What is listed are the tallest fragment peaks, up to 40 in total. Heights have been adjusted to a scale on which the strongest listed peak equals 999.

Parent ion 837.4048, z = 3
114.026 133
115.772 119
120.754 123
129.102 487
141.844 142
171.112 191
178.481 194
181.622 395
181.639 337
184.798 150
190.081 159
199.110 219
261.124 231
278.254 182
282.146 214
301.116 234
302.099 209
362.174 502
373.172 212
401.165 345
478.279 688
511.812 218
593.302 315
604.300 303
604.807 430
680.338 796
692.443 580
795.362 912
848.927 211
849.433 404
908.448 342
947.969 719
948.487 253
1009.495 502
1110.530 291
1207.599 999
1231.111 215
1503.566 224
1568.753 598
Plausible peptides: {"DGQGEDVIKPYTPTTLDSDVGRF": "secure"}
Theoretical neutral mass: 2509.1973 Da
Error: -1.9 ppm
Share of listed intensity explained: 60%
Neutral mass: 2509.193 Da
Stretches of unproven order: D1-Q3, G4-I8, P10-T12, V20-F23
Fragment matches: 171.11 = TP-CO internal; 199.11 = TP internal; 261.12 = PY internal; 301.12 = b3; 302.10 = GED internal; 401.17 = GEDV internal; 478.28 = y4; 593.30 = y5; 604.30 = y11++; 604.81 = y11++ iso1; 680.34 = y6; 795.36 = y7; 848.93 = y15++; 849.43 = b16-H2O++; 908.45 = y8; 1009.50 = y9; 1110.53 = y10; 1207.60 = y11; 1568.75 = y14

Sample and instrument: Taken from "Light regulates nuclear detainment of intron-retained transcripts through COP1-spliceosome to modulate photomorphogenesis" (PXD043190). The sample was sourced from Arabidopsis thaliana. Sample conditions: genotype: DCS1 overexpression (YFP tag); treatment: immunoprecipitation bait DCS1 (YFP tag). Protease used: trypsin. Spectra from Orbitrap Fusion, fragmentation method HCD.